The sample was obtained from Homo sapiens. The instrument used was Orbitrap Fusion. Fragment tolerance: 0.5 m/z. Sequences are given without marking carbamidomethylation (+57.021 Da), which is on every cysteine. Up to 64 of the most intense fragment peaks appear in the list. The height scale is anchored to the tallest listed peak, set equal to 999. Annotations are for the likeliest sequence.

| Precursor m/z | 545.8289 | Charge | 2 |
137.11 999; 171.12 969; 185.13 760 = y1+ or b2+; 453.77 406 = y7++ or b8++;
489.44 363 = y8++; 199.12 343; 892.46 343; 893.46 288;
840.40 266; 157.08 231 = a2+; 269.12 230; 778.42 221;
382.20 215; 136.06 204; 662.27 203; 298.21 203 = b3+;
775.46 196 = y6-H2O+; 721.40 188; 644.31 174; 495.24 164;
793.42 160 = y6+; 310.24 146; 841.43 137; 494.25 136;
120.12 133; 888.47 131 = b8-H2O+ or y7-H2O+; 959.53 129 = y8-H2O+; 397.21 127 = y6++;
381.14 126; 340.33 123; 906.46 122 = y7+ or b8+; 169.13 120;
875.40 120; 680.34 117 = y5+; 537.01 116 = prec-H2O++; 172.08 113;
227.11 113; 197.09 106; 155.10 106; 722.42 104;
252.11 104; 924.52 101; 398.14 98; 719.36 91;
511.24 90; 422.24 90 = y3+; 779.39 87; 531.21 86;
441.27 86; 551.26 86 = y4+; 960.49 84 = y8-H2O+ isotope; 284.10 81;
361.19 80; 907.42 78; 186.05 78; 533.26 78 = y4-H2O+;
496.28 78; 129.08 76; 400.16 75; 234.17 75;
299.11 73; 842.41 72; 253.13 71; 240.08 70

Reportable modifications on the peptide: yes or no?
Yes, a heavy SILAC label on R8 and a heavy SILAC label on R9.

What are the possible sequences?
IALLEEAR(+10)R(+10), probability 99%

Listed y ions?
y3, y4, y5, y6 and y8.

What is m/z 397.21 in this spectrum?
The annotation at m/z 397.21 is y6++, which stands for the last 6 residues (LEEARR), charge 2+.

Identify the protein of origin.
Ezrin (EZR, P15311), residues 428 to 436.